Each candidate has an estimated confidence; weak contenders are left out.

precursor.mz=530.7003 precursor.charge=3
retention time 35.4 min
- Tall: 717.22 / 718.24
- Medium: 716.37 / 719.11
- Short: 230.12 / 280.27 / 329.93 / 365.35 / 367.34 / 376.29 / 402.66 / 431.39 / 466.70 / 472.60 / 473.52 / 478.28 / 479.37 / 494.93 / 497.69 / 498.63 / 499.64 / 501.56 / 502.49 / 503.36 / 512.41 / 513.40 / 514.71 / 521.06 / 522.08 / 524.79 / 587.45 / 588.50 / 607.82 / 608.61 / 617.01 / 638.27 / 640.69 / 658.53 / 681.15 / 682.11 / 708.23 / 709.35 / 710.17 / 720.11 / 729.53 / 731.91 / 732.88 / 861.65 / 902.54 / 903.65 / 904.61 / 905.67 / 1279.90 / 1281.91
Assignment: (tmt)-K(tmt)AAGAK(tmt)K(tmt) (90%)
Modified residues: a TMT 6/10/11-plex tag on the N-terminus, a TMT 6/10/11-plex tag on K1, a TMT 6/10/11-plex tag on K6 and a TMT 6/10/11-plex tag on K7
Chemical formula: C61[13C]16H136N14[15N]4O16
Calculated monoisotopic mass: 1589.0800 Da
Mass error: -0.6 ppm
Matched intensity: 14%
Backbone bonds with an ion: 4 of 6
Organism: Homo sapiens
Stretches of unproven order: G4-K6
Assignments: 365.35 -> b3(2+); 376.29 -> y1; 431.39 -> y4(2+); 466.70 -> y5(2+); 502.49 -> y6(2+); 587.45 -> b1; 588.50 -> b1 13C; 607.82 -> b6(2+); 716.37 -> y2-NH3

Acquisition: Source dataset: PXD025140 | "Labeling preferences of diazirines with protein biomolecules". Sample from Homo sapiens. Sample details: strain: SK-N-SH; material: cells; extract: streptavidin enrichment of probe-labelled proteins, tryptic peptides; fraction: fraction 4. The proteins were cleaved with trypsin. MS/MS on Orbitrap Fusion, fragmentation by CID. Expect fragment mass errors of up to 0.5 m/z.